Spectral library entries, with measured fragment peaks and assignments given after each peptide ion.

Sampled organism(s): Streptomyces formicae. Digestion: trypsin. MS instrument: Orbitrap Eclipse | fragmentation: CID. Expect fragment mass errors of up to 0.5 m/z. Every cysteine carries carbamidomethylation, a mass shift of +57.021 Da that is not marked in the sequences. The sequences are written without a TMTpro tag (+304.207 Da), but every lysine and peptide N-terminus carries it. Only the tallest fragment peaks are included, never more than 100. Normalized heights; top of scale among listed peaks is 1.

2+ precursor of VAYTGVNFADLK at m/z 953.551
305.24/0.08
376.10/0.05
404.30/0.27 (b1)
451.33/0.44 (y1)
468.32/0.10
475.28/0.28 (b2)
552.35/0.15
564.37/0.61 (y2)
564.88/0.05
565.42/0.05
638.39/0.38 (b3)
651.36/0.07
654.19/0.05
679.42/0.20 (y3)
695.33/0.05
739.35/0.21 (b4)
750.48/0.16 (y4)
769.34/0.18
796.45/0.10 (b5)
801.42/0.06
801.92/0.07
837.50/0.14
838.86/0.07
839.31/0.05
854.40/0.09
867.44/0.07
880.03/0.05
891.39/0.05
892.84/0.05
893.43/0.05
895.50/0.29 (b6)
896.67/0.05 (b6 isotope)
897.44/0.11 (y5)
897.76/0.08
898.50/0.09
904.68/0.12
909.45/0.07
913.63/0.07
922.43/0.06
930.88/0.05
931.42/0.09
931.97/0.05
935.39/0.13
936.01/0.11
936.48/0.05
941.42/0.06
942.39/0.04
944.48/0.19 (parent-H2O^2)
945.07/0.06
965.62/0.05
1009.49/0.18 (b7)
1011.58/0.30 (y6)
1036.57/0.04
1069.48/0.21
1110.51/0.07 (y7)
1137.57/0.12
1138.61/0.06
1156.61/0.14 (b8)
1157.55/0.05 (b8 isotope)
1167.62/0.25 (y8)
1168.58/0.09 (y8 isotope)
1227.64/0.18 (b9)
1241.55/0.06
1252.65/0.07
1253.66/0.05
1255.42/0.07
1268.71/0.40 (y9)
1269.67/0.08 (y9 isotope)
1342.67/1.00 (b10)
1343.57/0.24 (b10 isotope)
1354.63/0.13
1414.77/0.04 (y10-NH3)
1431.74/0.31 (y10)
1432.76/0.07 (y10 isotope)
1438.74/0.16 (b11-NH3)
1439.68/0.07 (b11-NH3 isotope)
1455.73/0.41 (b11)
1456.77/0.18 (b11 isotope)
1473.60/0.04
1484.67/0.05
1502.73/0.69 (y11)
1503.80/0.18 (y11 isotope)
1601.77/0.09
1602.77/0.06
1676.84/0.12
1677.68/0.07
1730.94/0.05
1731.85/0.04
1733.81/0.05
1744.83/0.15
1745.90/0.52
1746.88/0.28
1747.88/0.24
1748.86/0.56
1749.90/0.47
1750.89/0.66
1751.40/0.10
1751.91/0.31
1752.45/0.06
1752.89/0.10
Probability correct: 99%

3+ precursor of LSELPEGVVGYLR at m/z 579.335
175.14/0.03 (y1)
227.02/0.03
284.08/0.04
288.18/0.05 (y2)
290.11/0.03
305.17/0.05
319.10/0.05
329.15/0.02
348.21/0.03
350.16/0.03
355.07/0.09
356.04/0.05
357.04/0.17
360.14/0.06
361.13/0.03
374.23/0.05
383.60/0.02
388.26/0.03
402.20/0.03
415.14/0.04
422.67/0.04
432.19/0.10
433.27/0.05
451.29/0.72 (y3)
451.92/0.05
452.67/0.04
457.25/0.04
457.67/0.04
458.27/0.15
479.26/0.20
479.81/0.04
486.30/0.05
487.12/0.08
487.78/0.04
488.26/0.06
495.29/1.00 (y9^2)
495.86/0.36
496.77/0.04
505.71/0.06
508.27/0.60 (y4)
509.27/0.12 (y4 isotope)
515.81/0.26 (b7^2)
516.34/0.08
522.88/0.07
526.76/0.26
529.77/0.06
537.81/0.16
538.33/0.05
543.72/0.08
551.33/0.14
561.31/0.61
562.31/0.30
563.05/0.08
564.84/0.08
565.46/0.94 (b8^2)
567.58/0.06
570.31/0.21
607.31/0.30 (y5)
608.30/0.08 (y5 isotope)
614.85/0.56 (b9^2)
615.39/0.24
634.40/0.21 (b3)
635.27/0.04 (b3 isotope)
643.35/0.18
643.87/0.19 (b10^2)
662.34/0.11
663.27/0.02
674.31/0.04
675.25/0.02
688.42/0.07
689.02/0.02
690.38/0.03
706.43/0.08 (y6)
711.30/0.04
723.75/0.04
724.29/0.05
724.93/0.12 (b11^2)
725.52/0.03
746.40/0.04
747.49/0.75 (b4)
748.42/0.17 (b4 isotope)
761.38/0.06
763.46/0.12 (y7)
764.41/0.04 (y7 isotope)
766.39/0.03
767.39/0.05
768.33/0.03
781.34/0.08 (b12^2)
781.86/0.05
821.38/0.04
822.46/0.02
823.43/0.03
892.49/0.04 (y8)
893.47/0.03 (y8 isotope)
913.49/0.02
914.47/0.02
989.50/0.14 (y9)
990.49/0.05 (y9 isotope)
1030.60/0.04 (b7)
1129.56/0.02 (b8)
Probability correct: 99%

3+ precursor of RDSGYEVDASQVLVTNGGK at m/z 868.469
420.28/0.05
451.30/0.10 (y1)
506.75/0.05 (b6^2)
508.34/0.15 (y2)
522.32/0.04
556.35/0.04 (b7^2)
565.37/0.42 (y3)
566.22/0.05 (y3 isotope)
576.34/0.08 (b2)
613.81/0.39 (b8^2)
614.33/0.09
649.32/0.05 (b9^2)
662.24/0.05
679.44/0.48 (y4)
680.41/0.07
706.39/0.12
743.31/0.05
747.85/0.08 (b11-H2O^2)
748.41/0.05
756.79/0.42 (b11^2)
757.40/0.24
762.44/0.05 (y5-H2O)
763.43/0.11 (y5-NH3)
769.31/0.15
779.37/0.05
780.46/0.87 (y5)
781.50/0.17 (y5 isotope)
791.43/0.04
792.42/0.12
797.27/0.05
806.38/1.00 (b12^2)
806.91/0.75
818.87/0.10
823.37/0.05
832.91/0.05
833.34/0.08
833.81/0.06
842.51/0.09
848.63/0.09
849.31/0.07
850.28/0.06
850.81/0.09
852.83/0.13
854.20/0.24 (b13-H2O^2)
856.24/0.39
856.67/0.23
857.59/0.57
858.30/0.06
879.47/0.31 (y6)
880.50/0.06 (y6 isotope)
906.60/0.06
912.41/0.97 (b14^2)
912.90/0.61
913.42/0.10
940.95/0.04
941.46/0.06
953.92/0.12 (b15-H2O^2)
954.41/0.13
962.94/0.39 (b15^2)
963.46/0.35
964.03/0.06
967.50/0.10
968.29/0.07
975.49/0.06
992.59/0.30 (y7)
993.53/0.08 (y7 isotope)
1006.49/0.04
1010.98/0.11 (b16-H2O^2)
1011.48/0.10
1011.90/0.04
1012.50/0.07
1020.01/0.35 (b16^2)
1020.50/0.20
1020.96/0.05
1030.48/0.13
1048.52/0.19 (b17^2)
1048.98/0.17
1052.79/0.06
1058.97/0.04
1076.99/0.06 (b18^2)
1077.44/0.07
1091.69/0.06 (y8)
1215.53/0.05
1222.11/0.07
1222.61/0.15
1223.14/0.04
1223.59/0.08
1224.11/0.09
1224.78/0.09
1226.56/0.06 (b8)
1227.47/0.04 (b8 isotope)
1377.61/0.04
1377.95/0.04 (y11)
1378.84/0.04 (y11 isotope)
1512.72/0.04 (b11)
1575.59/0.04
1579.72/0.04
1580.78/0.07
1611.78/0.06 (b12)
1724.73/0.04
Probability correct: 99%